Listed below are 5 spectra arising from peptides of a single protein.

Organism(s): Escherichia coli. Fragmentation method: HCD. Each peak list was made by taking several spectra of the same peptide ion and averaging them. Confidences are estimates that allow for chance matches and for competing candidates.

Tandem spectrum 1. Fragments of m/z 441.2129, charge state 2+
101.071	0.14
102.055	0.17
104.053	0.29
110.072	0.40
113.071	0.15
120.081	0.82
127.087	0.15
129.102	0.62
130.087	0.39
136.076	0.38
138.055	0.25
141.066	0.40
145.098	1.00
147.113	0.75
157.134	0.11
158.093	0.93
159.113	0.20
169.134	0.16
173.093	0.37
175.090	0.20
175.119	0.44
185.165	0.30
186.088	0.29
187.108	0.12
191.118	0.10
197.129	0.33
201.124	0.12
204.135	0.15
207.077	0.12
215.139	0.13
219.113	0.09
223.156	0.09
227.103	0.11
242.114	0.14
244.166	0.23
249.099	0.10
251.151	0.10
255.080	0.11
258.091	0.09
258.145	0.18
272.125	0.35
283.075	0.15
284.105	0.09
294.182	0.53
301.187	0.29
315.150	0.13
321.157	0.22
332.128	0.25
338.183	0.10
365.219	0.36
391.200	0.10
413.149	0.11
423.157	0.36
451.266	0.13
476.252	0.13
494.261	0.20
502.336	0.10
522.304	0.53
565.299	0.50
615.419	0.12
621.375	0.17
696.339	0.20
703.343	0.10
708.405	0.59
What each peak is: 102.055 E immonium, 104.053 M immonium, 120.081 F immonium, 129.102 y1-H2O, 130.087 y1-NH3, 147.113 y1, 158.093 a2, 186.088 b2, 272.125 internal-AEA, 294.182 y2, 332.128 internal-MAE, 365.219 y3, 476.252 y4-H2O, 494.261 y4, 565.299 y5, 696.339 y6
Best candidate: NAMAEAFK
Chance of being right: 99%
Other contenders: none

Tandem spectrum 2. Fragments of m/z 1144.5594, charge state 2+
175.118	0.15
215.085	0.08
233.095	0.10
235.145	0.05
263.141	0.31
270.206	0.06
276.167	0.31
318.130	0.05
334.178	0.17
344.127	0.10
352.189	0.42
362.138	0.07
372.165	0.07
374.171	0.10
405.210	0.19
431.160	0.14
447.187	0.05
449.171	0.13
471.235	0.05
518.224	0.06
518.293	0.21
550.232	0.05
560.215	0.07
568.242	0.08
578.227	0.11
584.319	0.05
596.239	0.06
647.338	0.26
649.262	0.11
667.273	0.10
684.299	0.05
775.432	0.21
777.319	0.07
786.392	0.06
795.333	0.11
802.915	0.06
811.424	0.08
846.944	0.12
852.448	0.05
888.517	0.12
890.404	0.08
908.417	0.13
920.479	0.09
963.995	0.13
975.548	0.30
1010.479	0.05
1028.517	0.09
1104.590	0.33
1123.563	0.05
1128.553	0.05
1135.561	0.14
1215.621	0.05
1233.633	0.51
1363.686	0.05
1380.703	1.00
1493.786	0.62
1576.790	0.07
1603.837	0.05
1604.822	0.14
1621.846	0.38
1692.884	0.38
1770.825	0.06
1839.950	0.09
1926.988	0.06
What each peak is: 175.118 y1, 215.085 b2-H2O, 233.095 b2, 276.167 y2, 318.130 internal-TES, 344.127 b3-H2O, 362.138 b3, 405.210 y3, 431.160 b4-H2O, 449.171 b4, 518.293 y4, 568.242 a5, 578.227 b5-H2O, 596.239 b5, 647.338 y5, 649.262 b6-H2O, 667.273 b6, 775.432 y6, 777.319 b7-H2O, 795.333 b7, 802.915 y13-NH3++, 811.424 y13++, 846.944 y14++, 888.517 y7, 890.404 b8-H2O, 908.417 b8, 920.479 y15++, 963.995 y16++, 975.548 y8, 1028.517 y17++, 1104.590 y9, 1135.561 precursor-H2O++, 1215.621 y10-H2O, 1233.633 y10, 1363.686 y11-NH3, 1380.703 y11, 1493.786 y12, 1603.837 y13-H2O, 1604.822 y13-NH3, 1621.846 y13, 1692.884 y14, 1770.825 b15, 1839.950 y15, 1926.988 y16
Best candidate: MTESFAQLFEESLKEIETR
Chance of being right: 99%
Other contenders: none

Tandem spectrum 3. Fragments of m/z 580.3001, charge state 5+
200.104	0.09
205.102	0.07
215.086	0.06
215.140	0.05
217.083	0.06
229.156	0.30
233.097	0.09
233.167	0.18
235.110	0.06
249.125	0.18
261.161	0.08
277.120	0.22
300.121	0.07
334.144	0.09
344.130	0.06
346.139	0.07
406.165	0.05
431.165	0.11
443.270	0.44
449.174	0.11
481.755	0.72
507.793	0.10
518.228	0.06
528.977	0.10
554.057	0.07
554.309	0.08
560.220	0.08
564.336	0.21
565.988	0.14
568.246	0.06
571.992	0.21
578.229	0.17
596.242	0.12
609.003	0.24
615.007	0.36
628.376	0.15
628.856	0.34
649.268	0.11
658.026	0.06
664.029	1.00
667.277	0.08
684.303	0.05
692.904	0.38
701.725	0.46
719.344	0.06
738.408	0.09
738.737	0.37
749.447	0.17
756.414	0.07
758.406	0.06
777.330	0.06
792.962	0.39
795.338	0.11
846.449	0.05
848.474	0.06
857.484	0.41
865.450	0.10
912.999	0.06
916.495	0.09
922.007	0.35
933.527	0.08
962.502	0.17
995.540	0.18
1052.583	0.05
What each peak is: 200.104 internal-AQ, 205.102 a2, 215.086 b2-H2O, 217.083 internal-ES, 233.097 b2, 233.167 internal-LF-CO, 235.110 internal-SF, 249.125 internal-FE-CO, 261.161 internal-LF, 277.120 internal-FE, 334.144 a3, 344.130 b3-H2O, 406.165 internal-FEE, 431.165 b4-H2O, 443.270 y8++, 449.174 b4, 507.793 y9++, 528.977 y14+++, 564.336 y10++, 568.246 a5, 571.992 y15+++, 578.229 b5-H2O, 596.242 b5, 615.007 y16+++, 628.376 y6, 628.856 y11++, 649.268 b6-H2O, 664.029 y17+++, 667.277 b6, 692.904 y12++, 701.725 y18+++, 749.447 y13++, 777.330 b7-H2O, 792.962 y14++, 795.338 b7, 848.474 y15-H2O++, 857.484 y15++, 912.999 y16-H2O++, 922.007 y16++, 995.540 y17++
Best candidate: MTESFAQLFEESLKEIETRPGSIVR
Chance of being right: 99%
Other contenders: none

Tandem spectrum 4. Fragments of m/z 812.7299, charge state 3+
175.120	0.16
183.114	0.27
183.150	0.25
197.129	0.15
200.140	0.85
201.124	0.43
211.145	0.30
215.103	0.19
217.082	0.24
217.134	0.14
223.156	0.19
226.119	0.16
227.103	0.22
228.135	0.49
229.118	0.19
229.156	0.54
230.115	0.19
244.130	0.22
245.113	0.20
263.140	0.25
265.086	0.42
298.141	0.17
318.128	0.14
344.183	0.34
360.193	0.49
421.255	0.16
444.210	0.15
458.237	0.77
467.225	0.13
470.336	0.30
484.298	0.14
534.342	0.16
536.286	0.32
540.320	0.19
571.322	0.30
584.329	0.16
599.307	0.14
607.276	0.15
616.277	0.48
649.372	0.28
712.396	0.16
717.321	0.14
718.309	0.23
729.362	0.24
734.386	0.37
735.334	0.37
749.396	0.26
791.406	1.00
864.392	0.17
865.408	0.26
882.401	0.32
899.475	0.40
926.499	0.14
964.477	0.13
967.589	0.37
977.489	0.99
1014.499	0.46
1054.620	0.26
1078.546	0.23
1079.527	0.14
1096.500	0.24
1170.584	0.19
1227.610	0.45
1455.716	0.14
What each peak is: 200.140 a2, 228.135 b2, 265.086 y2, 421.255 internal-GLLH, 444.210 b4, 467.225 internal-HITD, 607.276 b5, 616.277 y5, 717.321 b7-H2O, 718.309 b7-NH3, 729.362 y6, 735.334 b7, 864.392 b8-H2O, 882.401 b8, 899.475 y8, 1014.499 y9, 1096.500 b10, 1170.584 y11, 1227.610 y12, 1455.716 y14
Best candidate: NLTDYGAFVDLGGVDGLLHITDM
Chance of being right: 99%
Other contenders: none

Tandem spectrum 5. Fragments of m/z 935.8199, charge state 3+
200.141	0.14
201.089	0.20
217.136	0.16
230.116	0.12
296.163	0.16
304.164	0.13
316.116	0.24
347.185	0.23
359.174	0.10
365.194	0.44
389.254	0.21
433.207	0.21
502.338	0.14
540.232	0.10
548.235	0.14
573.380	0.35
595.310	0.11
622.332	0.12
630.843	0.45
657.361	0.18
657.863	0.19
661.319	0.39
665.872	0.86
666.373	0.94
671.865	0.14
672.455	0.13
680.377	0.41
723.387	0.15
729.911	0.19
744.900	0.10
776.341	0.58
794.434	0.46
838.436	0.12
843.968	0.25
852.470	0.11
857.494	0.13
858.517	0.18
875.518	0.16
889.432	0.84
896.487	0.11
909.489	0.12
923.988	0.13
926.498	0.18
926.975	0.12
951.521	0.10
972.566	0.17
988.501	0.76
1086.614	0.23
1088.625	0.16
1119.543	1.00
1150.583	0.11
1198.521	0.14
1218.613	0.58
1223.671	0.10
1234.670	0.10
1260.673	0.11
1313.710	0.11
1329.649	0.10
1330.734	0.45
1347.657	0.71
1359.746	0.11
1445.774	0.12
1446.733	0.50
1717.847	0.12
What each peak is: 200.141 a2, 304.164 y2, 347.185 b3-H2O, 365.194 b3, 433.207 y3, 548.235 y4, 622.332 b12-NH3++, 630.843 b12++, 661.319 y5, 671.865 b13-NH3++, 680.377 b13++, 729.911 b14++, 776.341 y6, 794.434 b15++, 843.968 b16++, 875.518 b8, 889.432 y7, 909.489 b17++, 988.501 y8, 1088.625 b10, 1119.543 y9, 1218.613 y10, 1260.673 b12, 1329.649 y11-H2O, 1347.657 y11, 1359.746 b13, 1446.733 y12, 1717.847 y15
Best candidate: NIHPSKVVNVGDVVEVMVLDIDEER
Chance of being right: 99%
Other contenders: none

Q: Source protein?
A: Small ribosomal subunit protein bS1 (rpsA, P0AG67).

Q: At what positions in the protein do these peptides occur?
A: MTESFAQLFEESLKEIETR (1-19), MTESFAQLFEESLKEIETRPGSIVR (1-25), NLTDYGAFVDLGGVDGLLHITDM (201-223), NIHPSKVVNVGDVVEVMVLDIDEER (315-339), NAMAEAFK (545-552).

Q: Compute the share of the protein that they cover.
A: Of 557 residues, they cover 81 (15%).